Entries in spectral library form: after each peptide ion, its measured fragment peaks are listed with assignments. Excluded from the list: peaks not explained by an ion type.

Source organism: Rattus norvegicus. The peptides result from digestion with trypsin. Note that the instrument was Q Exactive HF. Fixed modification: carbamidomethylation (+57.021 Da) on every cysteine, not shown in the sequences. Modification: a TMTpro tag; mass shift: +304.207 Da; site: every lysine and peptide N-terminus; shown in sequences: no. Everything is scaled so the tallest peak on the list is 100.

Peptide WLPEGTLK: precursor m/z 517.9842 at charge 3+
988.542 3.7 (b6); 970.531 6.0 (b6-H2O); 948.568 3.7 (y6); 930.557 7.6 (y6-H2O); 887.494 8.0 (b5); 851.515 5.9 (y5); 833.505 6.6 (y5-H2O); 830.473 9.8 (b4); 802.479 3.0 (a4); 722.473 15.8 (y4);
704.462 10.7 (y4-H2O); 665.452 4.9 (y3); 604.377 100.0 (b2); 576.383 14.3 (a2); 564.404 26.2 (y2); 491.293 62.1 (b1); 463.299 17.3 (a1); 451.320 72.4 (y1); 385.171 1.9 (internal-PEGT); 305.214 13.2 (whole tag);
284.124 9.4 (internal-PEG); 282.706 2.4 (y2 2+); 227.103 16.2 (internal-PE); 199.108 11.7 (internal-PE-CO); 159.076 2.1 (internal-GT)
Match confidence: secure

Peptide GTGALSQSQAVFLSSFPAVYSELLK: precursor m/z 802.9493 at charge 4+
1564.865 3.9 (b13); 1470.853 3.3 (y10); 1451.780 8.0 (b12); 1323.785 20.0 (y9); 1304.711 24.0 (b11); 1287.688 2.3 (b11-NH3); 1226.732 2.5 (y8); 1205.644 100.0 (b10); 1188.621 6.3 (b10-NH3); 1155.695 4.6 (y7);
1134.607 13.0 (b9); 1116.595 10.3 (b9-H2O); 1056.626 22.7 (y6); 1038.616 2.0 (y6-H2O); 1006.549 25.6 (b8); 988.538 14.5 (b8-H2O); 919.516 23.3 (b7); 901.508 11.1 (b7-H2O); 893.562 19.2 (y5); 806.530 9.5 (y4);
791.458 29.7 (b6); 773.446 13.1 (b6-H2O); 704.426 59.4 (b5); 677.488 20.4 (y3); 676.431 2.2 (a5); 647.305 3.7 (internal-PAVYSE); 591.342 34.2 (b4); 564.404 49.0 (y2); 520.305 4.2 (b3); 451.320 59.3 (y1);
431.229 4.4 (internal-PAVY); 316.165 2.4 (internal-FPA); 305.214 2.4 (whole tag); 287.135 5.0 (internal-SQA); 268.165 10.2 (internal-PAV); 261.160 2.7 (internal-FL); 233.165 2.6 (internal-FL-CO); 217.082 2.1 (internal-SE); 216.098 12.2 (internal-SQ); 198.087 3.2 (internal-SQ-H2O);
169.097 9.7 (internal-PA); 141.102 3.2 (internal-PA-CO); 136.076 6.9 (imm. Y); 120.081 12.3 (imm. F)
Match confidence: secure

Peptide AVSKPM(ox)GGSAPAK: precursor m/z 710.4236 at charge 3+
1690.013 12.9 (y12-CH4SO); 1614.951 8.5 (b12-CH4SO); 1590.948 15.8 (y11-CH4SO); 1510.856 23.1 (b10); 1446.858 39.5 (b10-CH4SO); 1439.817 17.1 (b9); 1135.611 31.3 (y9); 1071.613 80.4 (y9-CH4SO); 994.654 56.9 (b4); 966.660 17.3 (a4);
891.522 21.4 (y7); 777.477 12.2 (y5); 690.448 25.1 (y4); 619.410 100.0 (y3); 562.352 17.2 (b3); 475.320 25.3 (b2); 451.320 29.5 (y1); 447.326 9.5 (a2); 376.252 29.7 (b1); 348.257 11.1 (a1);
305.215 26.4 (whole tag)
Match confidence: secure

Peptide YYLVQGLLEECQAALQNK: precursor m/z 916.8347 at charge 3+
1871.953 16.4 (b13); 1853.940 2.9 (b13-H2O); 1672.859 2.4 (b11); 1512.828 11.4 (b10); 1383.786 15.5 (b9); 1254.743 32.5 (b8); 1236.670 4.7 (y8); 1141.658 64.1 (b7); 1113.663 8.0 (a7); 1076.639 4.4 (y7);
1059.613 3.1 (y7-NH3); 1028.574 100.0 (b6); 1011.548 3.0 (b6-NH3); 971.553 39.4 (b5); 948.580 15.7 (y6); 943.559 3.1 (a5); 931.554 2.8 (y6-NH3); 877.543 27.1 (y5); 860.518 7.8 (y5-NH3); 843.494 69.0 (b4);
815.498 3.1 (a4); 806.506 31.7 (y4); 789.481 3.7 (y4-NH3); 744.426 55.9 (b3); 716.432 4.1 (a3); 693.422 37.8 (y3); 676.395 17.2 (y3-NH3); 675.412 5.2 (y3-H2O); 631.341 19.7 (b2); 565.363 43.0 (y2);
548.337 3.5 (y2-NH3); 468.278 10.9 (b1); 451.320 24.5 (y1); 418.139 3.8 (internal-ECQ); 400.129 4.0 (internal-ECQ-H2O); 372.176 4.4 (internal-LEE); 360.134 6.3 (internal-CQA); 305.214 8.5 (whole tag); 299.171 2.5 (internal-QGL); 289.097 10.2 (internal-CQ);
259.093 4.7 (internal-EE); 243.134 7.2 (internal-LE); 241.082 2.4 (internal-EE-H2O); 228.134 2.9 (internal-VQ); 200.103 2.9 (internal-QA); 186.087 5.2 (internal-QG); 136.076 3.4 (imm. Y)
Match confidence: secure

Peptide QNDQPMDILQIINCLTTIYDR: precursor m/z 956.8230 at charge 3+
1622.856 5.4 (y13); 1600.829 6.7 (b11); 1509.773 16.3 (y12); 1492.749 4.7 (y12-NH3); 1487.748 4.3 (b10); 1381.714 16.7 (y11); 1359.691 13.3 (b9); 1268.630 35.3 (y10); 1246.605 20.2 (b8); 1155.545 31.2 (y9);
1133.521 54.8 (b7); 1116.496 4.0 (b7-NH3); 1041.502 13.6 (y8); 1018.495 5.9 (b6); 982.510 9.7 (y16-H2O 2+); 887.454 8.3 (b5); 881.472 8.4 (y7); 790.401 100.0 (b4); 768.388 12.1 (y6); 762.405 4.9 (a4);
667.342 7.9 (y5); 662.342 22.2 (b3); 566.294 5.9 (y4); 547.315 4.0 (b2); 457.211 4.8 (internal-PMDI); 453.209 12.1 (y3); 433.273 6.6 (b1); 344.127 43.2 (internal-PMD); 305.214 3.8 (whole tag); 242.150 6.4 (internal-LQ);
175.119 16.4 (y1); 136.076 19.8 (imm. Y)
Match confidence: secure

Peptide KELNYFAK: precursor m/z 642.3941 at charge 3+
1925.167 100.0 (precursor); 1474.854 21.2 (b7); 1403.819 34.0 (b6); 1375.824 18.1 (a6); 1256.750 43.5 (b5); 1228.754 33.9 (a5); 1188.658 12.6 (y7); 1170.644 6.5 (y7-H2O); 1093.686 53.8 (b4); 1065.691 8.1 (a4);
1059.616 12.8 (y6); 979.643 16.8 (b3); 951.648 12.8 (a3); 946.532 20.8 (y5); 866.559 33.2 (b2); 832.488 23.7 (y4); 737.517 6.4 (b1); 669.425 35.4 (y3); 522.357 43.5 (y2); 451.319 38.0 (y1);
369.262 6.6 (b1 2+); 305.215 17.0 (whole tag)
Match confidence: secure